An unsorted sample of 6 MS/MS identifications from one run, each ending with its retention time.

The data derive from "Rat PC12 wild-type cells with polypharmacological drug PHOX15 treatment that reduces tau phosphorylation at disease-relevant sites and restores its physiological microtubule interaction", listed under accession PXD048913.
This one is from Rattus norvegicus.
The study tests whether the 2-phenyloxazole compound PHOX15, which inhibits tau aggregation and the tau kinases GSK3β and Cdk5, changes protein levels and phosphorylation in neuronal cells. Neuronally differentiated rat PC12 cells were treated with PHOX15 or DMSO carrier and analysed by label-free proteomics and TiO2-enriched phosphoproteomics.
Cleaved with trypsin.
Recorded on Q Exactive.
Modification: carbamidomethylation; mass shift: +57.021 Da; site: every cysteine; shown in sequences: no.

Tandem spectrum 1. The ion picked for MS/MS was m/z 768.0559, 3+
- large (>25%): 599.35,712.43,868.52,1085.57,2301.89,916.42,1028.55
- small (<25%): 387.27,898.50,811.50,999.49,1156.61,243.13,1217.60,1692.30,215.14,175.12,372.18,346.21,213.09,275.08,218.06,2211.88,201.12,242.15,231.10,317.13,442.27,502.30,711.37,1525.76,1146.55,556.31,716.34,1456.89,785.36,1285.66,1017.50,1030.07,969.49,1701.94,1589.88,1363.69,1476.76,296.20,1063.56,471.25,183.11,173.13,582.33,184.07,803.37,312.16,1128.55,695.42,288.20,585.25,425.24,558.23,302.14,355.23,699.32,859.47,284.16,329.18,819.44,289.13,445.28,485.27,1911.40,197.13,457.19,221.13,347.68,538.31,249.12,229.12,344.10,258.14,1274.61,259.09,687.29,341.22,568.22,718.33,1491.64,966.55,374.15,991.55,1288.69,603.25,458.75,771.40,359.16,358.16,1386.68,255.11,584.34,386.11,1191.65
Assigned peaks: 175.12 y1, 288.20 y2, 387.27 y3, 502.30 y4, 599.35 y5, 712.43 y6, 811.50 y7, 868.52 y8, 1028.55 y9, 1085.57 y10, 1156.61 y11, 1285.66 y12, 201.12 b2, 442.27 b4, 556.31 b5, 716.34 b6, 803.37 b7, 1017.50 b9, 1146.55 b10, 1274.61 b12, 1491.64 b14, 582.33 y5-NH3, 183.11 b2-H2O, 296.20 b3-H2O, 425.24 b4-NH3, 699.32 b6-NH3, 785.36 b7-H2O, 999.49 b9-H2O, 173.13 a2, 197.13 internal LT-H2O, 213.09 internal PD, 215.14 internal LT, 218.06 internal GC, 231.10 internal TE, 242.15 internal LQ, 275.08 internal NC, 302.14 internal TEA, 312.16 internal PDV, 317.13 internal CGV, 329.18 internal SLQ, 359.16 internal TEAG, 374.15 internal GCGV
Suggested sequence: LSLQNCSLTEAGCGVLPDVLR (almost certain)
Retention time: 116.8 min

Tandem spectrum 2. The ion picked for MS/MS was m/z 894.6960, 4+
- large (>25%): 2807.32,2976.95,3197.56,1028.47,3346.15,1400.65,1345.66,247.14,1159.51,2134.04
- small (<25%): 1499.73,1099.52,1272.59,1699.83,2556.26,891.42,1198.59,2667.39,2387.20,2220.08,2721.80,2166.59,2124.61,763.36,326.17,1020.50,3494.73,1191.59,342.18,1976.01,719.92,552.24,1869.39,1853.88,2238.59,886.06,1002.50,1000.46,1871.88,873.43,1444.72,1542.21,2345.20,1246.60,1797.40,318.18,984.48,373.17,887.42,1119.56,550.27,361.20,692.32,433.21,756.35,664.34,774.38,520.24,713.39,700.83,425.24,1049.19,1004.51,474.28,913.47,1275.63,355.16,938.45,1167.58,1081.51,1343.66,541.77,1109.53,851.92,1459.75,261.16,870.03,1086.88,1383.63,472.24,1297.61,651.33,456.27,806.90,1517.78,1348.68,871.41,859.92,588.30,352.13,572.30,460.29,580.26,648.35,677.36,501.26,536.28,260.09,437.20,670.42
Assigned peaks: 361.20 y2, 474.28 y3, 891.42 y6, 1028.47 y7, 1159.51 y8, 580.26 y8²⁺, 1272.59 y9, 1400.65 y10, 700.83 y10²⁺, 1499.73 y11, 806.90 y12²⁺, 1699.83 y13, 1871.88 y15, 2556.26 y21, 1086.88 y27³⁺, 247.14 b2, 318.18 b3, 433.21 b4, 520.24 b5, 763.36 b7, 1020.50 b9, 1246.60 b11, 1345.66 b12, 1444.72 b13, 456.27 y3-H2O, 437.20 y6-H2O²⁺, 1383.63 y10-NH3, 692.32 y10-NH3²⁺, 1853.88 y15-H2O, 984.48 y16-NH3²⁺, 373.17 b7-H2O²⁺, 1002.50 b9-H2O, 550.27 b10-H2O²⁺, 664.34 b12-H2O²⁺, 2667.39 b24-H2O, 3197.56 b28-H2O, 260.09 internal GDS, 261.16 internal FI, 326.17 internal PEV, 425.24 internal PEVV, 572.30 internal PEVVF
Suggested sequence: FVADSKDKEPEVVFIGDSLVQLMHQCEIWR (almost certain)
Retention time: 127.7 min

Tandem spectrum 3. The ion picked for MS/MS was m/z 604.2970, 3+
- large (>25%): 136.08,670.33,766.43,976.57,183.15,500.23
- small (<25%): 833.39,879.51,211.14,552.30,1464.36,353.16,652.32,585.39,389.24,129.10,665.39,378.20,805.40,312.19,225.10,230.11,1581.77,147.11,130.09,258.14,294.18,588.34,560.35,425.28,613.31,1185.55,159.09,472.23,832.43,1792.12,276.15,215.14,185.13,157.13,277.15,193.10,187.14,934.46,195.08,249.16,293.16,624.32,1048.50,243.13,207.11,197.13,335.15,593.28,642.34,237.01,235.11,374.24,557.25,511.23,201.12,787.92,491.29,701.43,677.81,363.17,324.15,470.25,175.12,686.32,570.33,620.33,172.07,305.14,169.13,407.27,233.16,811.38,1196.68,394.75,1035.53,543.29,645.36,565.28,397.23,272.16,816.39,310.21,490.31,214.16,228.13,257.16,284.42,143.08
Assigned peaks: 147.11 y1, 294.18 y2, 511.23 y4, 624.32 y5, 934.46 y7, 1048.50 y8, 1185.55 y9, 593.28 y9²⁺, 686.32 y10²⁺, 1581.77 y12, 230.11 b2, 129.10 y1-H2O, 130.09 y1-NH3, 277.15 y2-NH3, 677.81 y10-NH3²⁺, 397.23 internal PLW, 136.08 Imm-Y, 159.09 Imm-W
Suggested sequence: TQPLWHNYFLCGFK (almost certain)
Likely interfering peptide: HSQFIGYPITLYLEK (3+), giving 225.10 b2, 276.15 y2, 353.16 b3, 389.24 y3, 500.23 b4, 552.30 y4, 613.31 b5, 665.39 y5, 670.33 b6, 766.43 y6, 879.51 y7, 976.57 y8
Retention time: 108.5 min

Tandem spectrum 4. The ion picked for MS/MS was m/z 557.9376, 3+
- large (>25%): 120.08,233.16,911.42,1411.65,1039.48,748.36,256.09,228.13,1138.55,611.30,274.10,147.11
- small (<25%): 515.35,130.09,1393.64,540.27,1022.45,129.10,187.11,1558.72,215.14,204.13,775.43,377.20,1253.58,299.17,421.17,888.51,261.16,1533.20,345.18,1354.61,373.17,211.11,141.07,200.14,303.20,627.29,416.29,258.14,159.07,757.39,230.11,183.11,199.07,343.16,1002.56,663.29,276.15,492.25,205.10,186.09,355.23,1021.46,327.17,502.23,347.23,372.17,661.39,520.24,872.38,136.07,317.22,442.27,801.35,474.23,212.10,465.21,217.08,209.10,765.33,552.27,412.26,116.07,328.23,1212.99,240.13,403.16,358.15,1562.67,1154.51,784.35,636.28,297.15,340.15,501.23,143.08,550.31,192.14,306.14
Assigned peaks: 147.11 y1, 276.15 y2, 377.20 y3, 540.27 y4, 611.30 y5, 748.36 y6, 911.42 y7, 1039.48 y8, 520.24 y8²⁺, 1138.55 y9, 1253.58 y10, 627.29 y10²⁺, 1354.61 y11, 1411.65 y12, 1558.72 y13, 261.16 b2, 129.10 y1-H2O, 130.09 y1-NH3, 258.14 y2-H2O, 297.15 y5-H2O²⁺, 1021.46 y8-H2O, 1022.45 y8-NH3, 1393.64 y12-H2O, 233.16 a2, 552.27 precursor-NH3³⁺, 141.07 internal GT-H2O, 159.07 internal GT, 199.07 internal TD-H2O, 205.10 internal FG, 209.10 internal HA, 217.08 internal TD, 256.09 internal GTD-H2O, 274.10 internal GTD, 306.14 internal FGT, 343.16 internal DVQ, 372.17 internal YHA, 373.17 internal GTDV, 421.17 internal FGTD, 120.08 Imm-F, 136.07 Imm-Y
Suggested sequence: IFGTDVQYHAYTEK (almost certain)
Likely interfering peptide: LNLNNTVLSK (2+), giving 228.13 b2, 347.23 y3, 661.39 y6, 775.43 y7, 888.51 y8, 1002.56 y9
Retention time: 82.4 min

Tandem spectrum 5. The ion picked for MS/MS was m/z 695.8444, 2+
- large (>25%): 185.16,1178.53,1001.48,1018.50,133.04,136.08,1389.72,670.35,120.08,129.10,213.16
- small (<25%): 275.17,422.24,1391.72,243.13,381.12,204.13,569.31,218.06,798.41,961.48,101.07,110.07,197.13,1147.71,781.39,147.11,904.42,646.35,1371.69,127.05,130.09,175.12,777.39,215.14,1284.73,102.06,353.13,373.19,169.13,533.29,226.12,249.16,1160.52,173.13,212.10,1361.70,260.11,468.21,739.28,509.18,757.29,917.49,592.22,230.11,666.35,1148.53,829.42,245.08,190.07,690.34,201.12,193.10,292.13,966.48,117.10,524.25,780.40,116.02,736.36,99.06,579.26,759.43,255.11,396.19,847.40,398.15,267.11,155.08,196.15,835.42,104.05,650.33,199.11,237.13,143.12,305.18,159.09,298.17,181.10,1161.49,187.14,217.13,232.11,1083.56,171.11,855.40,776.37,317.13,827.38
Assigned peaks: 147.11 y1, 204.13 y2, 275.17 y3, 422.24 y4, 569.31 y5, 670.35 y6, 798.41 y7, 961.48 y8, 1018.50 y9, 1178.53 y10, 213.16 b2, 373.19 b3, 129.10 y1-H2O, 130.09 y1-NH3, 780.40 y7-H2O, 781.39 y7-NH3, 1160.52 y10-H2O, 1161.49 y10-NH3, 185.16 a2, 190.07 internal CG-CO, 212.10 internal QT-H2O, 218.06 internal CG, 230.11 internal QT, 232.11 internal VC-CO, 260.11 internal VC, 292.13 internal YQ, 317.13 internal VCG, 381.12 internal CGY, 396.19 internal TFF, 509.18 internal CGYQ, 524.25 internal QTFF, 101.07 Imm-Q, 120.08 Imm-F, 133.04 Imm-C(cam), 136.08 Imm-Y
Suggested sequence: LVCGYQTFFAGK (almost certain)
Retention time: 98.7 min

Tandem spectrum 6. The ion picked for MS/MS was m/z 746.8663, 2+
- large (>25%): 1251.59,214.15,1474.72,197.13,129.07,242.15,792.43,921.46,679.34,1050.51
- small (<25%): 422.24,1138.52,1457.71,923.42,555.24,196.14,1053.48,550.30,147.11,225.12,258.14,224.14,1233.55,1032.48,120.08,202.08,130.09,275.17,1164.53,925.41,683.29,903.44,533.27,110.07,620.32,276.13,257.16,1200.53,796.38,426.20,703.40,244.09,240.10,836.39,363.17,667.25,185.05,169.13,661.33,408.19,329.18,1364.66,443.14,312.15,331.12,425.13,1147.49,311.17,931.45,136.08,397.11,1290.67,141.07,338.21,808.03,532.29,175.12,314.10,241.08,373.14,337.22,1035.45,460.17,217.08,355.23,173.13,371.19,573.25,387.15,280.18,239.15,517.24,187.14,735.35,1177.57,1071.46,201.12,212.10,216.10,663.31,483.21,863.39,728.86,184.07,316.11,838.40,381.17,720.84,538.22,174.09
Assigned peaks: 147.11 y1, 275.17 y2, 422.24 y3, 550.30 y4, 679.34 y5, 792.43 y6, 921.46 y7, 1050.51 y8, 1251.59 y10, 1364.66 y11, 242.15 b2, 329.18 b3, 130.09 y1-NH3, 257.16 y2-H2O, 258.14 y2-NH3, 532.29 y4-H2O, 533.27 y4-NH3, 661.33 y5-H2O, 517.24 y8-NH3²⁺, 224.14 b2-H2O, 225.12 b2-NH3, 311.17 b3-H2O, 312.15 b3-NH3, 426.20 b4-NH3, 555.24 b5-NH3, 683.29 b6-H2O, 796.38 b7-H2O, 1053.48 b9-H2O, 214.15 a2, 173.13 internal LS-CO, 174.09 internal SN-CO, 184.07 internal SN-H2O, 201.12 internal LS, 202.08 internal SN, 216.10 internal NE-CO, 244.09 internal NE, 276.13 internal QF, 331.12 internal SNE, 371.19 internal LEQ, 373.14 internal NEE, 460.17 internal SNEE, 120.08 Imm-F
Suggested sequence: QLSNEELEQFQK (almost certain)
Retention time: 83.9 min